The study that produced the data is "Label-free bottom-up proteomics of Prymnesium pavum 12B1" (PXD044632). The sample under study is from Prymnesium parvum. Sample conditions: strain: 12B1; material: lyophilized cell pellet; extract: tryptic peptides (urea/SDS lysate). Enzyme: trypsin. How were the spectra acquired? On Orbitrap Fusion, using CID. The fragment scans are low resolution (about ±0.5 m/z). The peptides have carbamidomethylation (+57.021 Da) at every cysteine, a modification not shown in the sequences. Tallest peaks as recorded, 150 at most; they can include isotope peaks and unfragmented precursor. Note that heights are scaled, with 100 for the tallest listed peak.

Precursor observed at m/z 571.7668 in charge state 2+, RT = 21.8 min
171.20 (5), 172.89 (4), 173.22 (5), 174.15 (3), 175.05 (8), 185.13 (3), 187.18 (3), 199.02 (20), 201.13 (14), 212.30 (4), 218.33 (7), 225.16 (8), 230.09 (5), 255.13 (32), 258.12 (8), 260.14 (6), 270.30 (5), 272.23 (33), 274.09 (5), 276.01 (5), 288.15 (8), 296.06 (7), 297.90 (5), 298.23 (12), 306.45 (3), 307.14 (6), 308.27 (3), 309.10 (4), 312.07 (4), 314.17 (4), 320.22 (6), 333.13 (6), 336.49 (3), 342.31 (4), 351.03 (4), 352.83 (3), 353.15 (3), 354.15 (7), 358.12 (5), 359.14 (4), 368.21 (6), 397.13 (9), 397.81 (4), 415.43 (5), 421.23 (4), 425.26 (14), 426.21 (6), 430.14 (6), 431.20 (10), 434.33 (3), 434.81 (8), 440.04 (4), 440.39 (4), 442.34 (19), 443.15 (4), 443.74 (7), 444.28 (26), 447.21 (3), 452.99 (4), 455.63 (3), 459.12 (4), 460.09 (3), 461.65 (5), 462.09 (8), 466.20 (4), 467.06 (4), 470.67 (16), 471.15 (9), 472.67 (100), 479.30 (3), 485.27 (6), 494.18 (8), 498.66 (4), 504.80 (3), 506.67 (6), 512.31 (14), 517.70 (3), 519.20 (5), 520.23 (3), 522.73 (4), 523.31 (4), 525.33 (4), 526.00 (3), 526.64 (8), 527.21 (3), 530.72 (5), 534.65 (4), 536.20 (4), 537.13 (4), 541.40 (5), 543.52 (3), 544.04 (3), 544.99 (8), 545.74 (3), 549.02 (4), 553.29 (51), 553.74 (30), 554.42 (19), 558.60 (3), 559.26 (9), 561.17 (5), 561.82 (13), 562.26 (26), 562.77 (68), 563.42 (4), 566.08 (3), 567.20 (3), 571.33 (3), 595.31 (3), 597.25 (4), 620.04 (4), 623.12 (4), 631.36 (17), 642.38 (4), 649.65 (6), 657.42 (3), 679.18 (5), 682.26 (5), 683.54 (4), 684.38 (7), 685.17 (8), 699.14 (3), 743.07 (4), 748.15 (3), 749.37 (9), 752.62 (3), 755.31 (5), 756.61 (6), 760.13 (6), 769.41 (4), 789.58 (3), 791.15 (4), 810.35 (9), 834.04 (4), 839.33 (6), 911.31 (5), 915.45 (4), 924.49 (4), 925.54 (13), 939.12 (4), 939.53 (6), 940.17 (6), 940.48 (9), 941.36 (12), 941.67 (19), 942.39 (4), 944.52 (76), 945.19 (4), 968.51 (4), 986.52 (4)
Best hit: PTPSEPTEER (confidence 0.99)
Elemental formula: C47H75N13O20 | Mass error: -5.3 ppm | Backbone bonds with an ion: 3 of 9 | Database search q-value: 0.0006 | Source protein: Uncharacterized protein (AB1Y20_002162, A0AB34JA73) | Residues: 2-11 | Neutral mass: 1141.519 Da | Order not fixed by the main ion series: P1-T2, P3-E5, P6-E9
What each peak is: 171.20 (a2), 199.02 (b2), 472.67 (y8^2+), 494.18 (b5-H2O), 512.31 (b5), 562.77 (parent-H2O^2+), 631.36 (y5), 940.48 (a9), 944.52 (y8), 968.51 (b9)